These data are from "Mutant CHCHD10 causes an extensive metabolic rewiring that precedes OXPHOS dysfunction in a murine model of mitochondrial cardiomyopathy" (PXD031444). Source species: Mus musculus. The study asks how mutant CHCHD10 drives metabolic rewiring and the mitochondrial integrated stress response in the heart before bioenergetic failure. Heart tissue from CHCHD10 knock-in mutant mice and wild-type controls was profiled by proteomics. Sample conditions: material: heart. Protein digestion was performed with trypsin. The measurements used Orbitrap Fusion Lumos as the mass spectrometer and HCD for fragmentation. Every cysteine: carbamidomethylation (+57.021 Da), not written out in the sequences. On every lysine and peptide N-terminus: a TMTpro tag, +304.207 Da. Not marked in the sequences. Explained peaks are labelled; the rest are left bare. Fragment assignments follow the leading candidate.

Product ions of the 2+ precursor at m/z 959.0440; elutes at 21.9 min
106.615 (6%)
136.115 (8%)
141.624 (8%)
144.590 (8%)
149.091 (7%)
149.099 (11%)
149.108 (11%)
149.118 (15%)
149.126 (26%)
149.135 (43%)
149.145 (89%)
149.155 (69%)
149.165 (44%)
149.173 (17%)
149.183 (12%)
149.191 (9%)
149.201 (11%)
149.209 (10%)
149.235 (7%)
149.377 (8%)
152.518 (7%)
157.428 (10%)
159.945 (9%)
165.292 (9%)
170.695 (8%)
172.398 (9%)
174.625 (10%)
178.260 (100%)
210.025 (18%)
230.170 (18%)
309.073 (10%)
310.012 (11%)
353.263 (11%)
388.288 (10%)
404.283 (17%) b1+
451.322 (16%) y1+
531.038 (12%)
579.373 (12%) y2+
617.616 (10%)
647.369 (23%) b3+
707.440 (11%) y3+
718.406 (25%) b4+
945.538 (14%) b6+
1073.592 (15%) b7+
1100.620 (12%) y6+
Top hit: VQDAVQQHQQK, 0.99
Modifications: only the fixed ones
Calculated monoisotopic mass: 1916.0725 Da
Precursor mass error: +0.5 ppm
Matched intensity: 18%
Bonds covered: 9 of 10
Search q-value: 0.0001
Taxon: Mus musculus
Precursor neutral mass: 1916.073 Da
Residues whose order the peaks leave open: Q2-D3